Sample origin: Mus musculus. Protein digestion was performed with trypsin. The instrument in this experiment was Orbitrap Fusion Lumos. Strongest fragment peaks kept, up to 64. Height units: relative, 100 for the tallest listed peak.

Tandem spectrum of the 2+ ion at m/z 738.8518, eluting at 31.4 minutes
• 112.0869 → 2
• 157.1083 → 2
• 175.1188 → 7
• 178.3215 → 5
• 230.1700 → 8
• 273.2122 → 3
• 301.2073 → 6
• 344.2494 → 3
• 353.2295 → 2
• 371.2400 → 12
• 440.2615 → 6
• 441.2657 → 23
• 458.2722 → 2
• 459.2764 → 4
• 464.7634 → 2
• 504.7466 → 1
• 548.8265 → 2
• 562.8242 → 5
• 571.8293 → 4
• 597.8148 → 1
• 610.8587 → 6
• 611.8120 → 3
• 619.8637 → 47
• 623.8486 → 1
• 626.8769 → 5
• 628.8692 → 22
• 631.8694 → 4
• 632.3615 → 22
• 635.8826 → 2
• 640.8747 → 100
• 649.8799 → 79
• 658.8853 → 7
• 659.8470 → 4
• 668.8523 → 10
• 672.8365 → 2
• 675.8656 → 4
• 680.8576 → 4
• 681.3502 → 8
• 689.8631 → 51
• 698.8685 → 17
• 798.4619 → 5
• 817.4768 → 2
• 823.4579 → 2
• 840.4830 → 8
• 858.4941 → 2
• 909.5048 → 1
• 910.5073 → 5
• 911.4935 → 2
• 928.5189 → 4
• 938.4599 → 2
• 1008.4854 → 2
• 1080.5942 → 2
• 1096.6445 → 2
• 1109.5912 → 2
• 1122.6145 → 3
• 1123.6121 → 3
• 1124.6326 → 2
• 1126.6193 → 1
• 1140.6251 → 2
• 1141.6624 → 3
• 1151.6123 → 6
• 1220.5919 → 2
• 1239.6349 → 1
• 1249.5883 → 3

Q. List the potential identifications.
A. [TMT6plex]-AAS[Phospho]PFRS[Phospho]PVR
Confidence: 99%

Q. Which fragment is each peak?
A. 175.1188 (y1) | 371.2400 (y3) | 938.4599 (y7) | 301.2073 (b1) | 157.1083 (y1-18) | 353.2295 (y3-18) | 440.2615 (y4-98) | 840.4830 (y7-98) | 441.2657 (b3-98) | 1008.4854 (b7-98) | 504.7466 (b7-98(2+)) | 273.2122 (a1) | 344.2494 (a2) | 689.8631 (p-98(2+)) | 112.0869 (immonium R-17) | 230.1700 (intact tag)

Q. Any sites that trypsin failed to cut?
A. Cleavage was missed after R6, for a total of 1.

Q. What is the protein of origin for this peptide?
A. BAG family molecular chaperone regulator 3 (Bag3, Q9JLV1), residues 268 to 277.

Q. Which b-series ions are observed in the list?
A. b1.